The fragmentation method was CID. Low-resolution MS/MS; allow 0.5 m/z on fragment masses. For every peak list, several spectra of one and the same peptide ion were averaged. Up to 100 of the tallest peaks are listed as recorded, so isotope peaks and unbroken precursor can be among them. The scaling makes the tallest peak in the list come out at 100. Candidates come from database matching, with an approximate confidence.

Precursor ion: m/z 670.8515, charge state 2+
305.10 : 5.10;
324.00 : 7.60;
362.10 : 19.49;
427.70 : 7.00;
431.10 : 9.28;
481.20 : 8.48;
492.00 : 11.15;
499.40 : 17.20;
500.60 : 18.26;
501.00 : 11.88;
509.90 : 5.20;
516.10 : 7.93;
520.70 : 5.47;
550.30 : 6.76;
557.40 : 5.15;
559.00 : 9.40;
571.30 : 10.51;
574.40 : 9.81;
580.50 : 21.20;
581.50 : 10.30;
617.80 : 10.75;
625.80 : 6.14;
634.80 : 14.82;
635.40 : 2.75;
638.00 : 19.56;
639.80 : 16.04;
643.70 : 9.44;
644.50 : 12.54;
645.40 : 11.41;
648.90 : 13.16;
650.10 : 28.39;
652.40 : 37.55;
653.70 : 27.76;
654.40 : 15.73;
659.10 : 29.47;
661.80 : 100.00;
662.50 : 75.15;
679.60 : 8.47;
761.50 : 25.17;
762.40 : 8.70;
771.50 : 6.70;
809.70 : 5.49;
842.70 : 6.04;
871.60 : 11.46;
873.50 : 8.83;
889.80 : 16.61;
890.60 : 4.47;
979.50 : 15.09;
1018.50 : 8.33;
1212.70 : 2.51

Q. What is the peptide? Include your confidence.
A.
- E(pyro)LVQQVYHSQK | 0.99

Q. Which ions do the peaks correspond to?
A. prec-H2O++ at 661.80, y6 at 761.50, b5 at 580.50, y3 at 362.10, y4 at 499.40, y7 at 889.80, b8 at 979.50, y5-H2O at 644.50, y7-H2O at 871.60, b5 isotope at 581.50, y9++ at 559.00, y6 isotope at 762.40, b6 at 679.60, b7 at 842.70, y10-NH3 at 1212.70

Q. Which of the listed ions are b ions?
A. b5, b6, b7 and b8.